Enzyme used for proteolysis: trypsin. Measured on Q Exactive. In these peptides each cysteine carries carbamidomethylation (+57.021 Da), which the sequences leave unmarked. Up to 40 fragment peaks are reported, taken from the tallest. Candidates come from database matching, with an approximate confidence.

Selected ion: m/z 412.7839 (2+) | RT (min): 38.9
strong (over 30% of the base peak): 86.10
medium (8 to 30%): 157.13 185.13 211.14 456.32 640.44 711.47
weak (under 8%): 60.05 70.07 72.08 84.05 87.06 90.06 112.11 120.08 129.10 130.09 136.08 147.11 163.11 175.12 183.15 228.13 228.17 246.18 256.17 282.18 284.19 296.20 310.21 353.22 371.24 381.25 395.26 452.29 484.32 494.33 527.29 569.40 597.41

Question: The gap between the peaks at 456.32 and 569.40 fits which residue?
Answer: Taking the difference yields 113.08, in agreement with leucine or isoleucine (L/I), residue mass 113.08.

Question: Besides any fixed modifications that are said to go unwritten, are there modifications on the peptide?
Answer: Negative.

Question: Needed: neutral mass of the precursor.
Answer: Subtract 1.00728 from the m/z and multiply the result by 2: 823.553 Da.

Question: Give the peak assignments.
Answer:
mz,ion
86.10,imm(L/I)
157.13,a2
456.32,y4
185.13,b2
640.44,y6
711.47,y7
211.14,internal LP
70.07,imm(P)
310.21,internal PLV
246.18,y2
256.17,b3
72.08,imm(V)
282.18,internal ALP
183.15,internal LP-28
569.40,y5
395.26,internal ALPL
147.11,y1
129.10,y1-18
228.17,a3
353.22,internal AALP
130.09,y1-17

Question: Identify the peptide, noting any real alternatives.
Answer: LAALPLVK - secure, 99%

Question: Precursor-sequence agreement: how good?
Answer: The calculated m/z comes out at 412.7838, for an error of +0.1 ppm.

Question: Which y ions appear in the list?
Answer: y1, y2, y4, y5, y6 and y7.

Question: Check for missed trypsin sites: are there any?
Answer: The peptide contains none.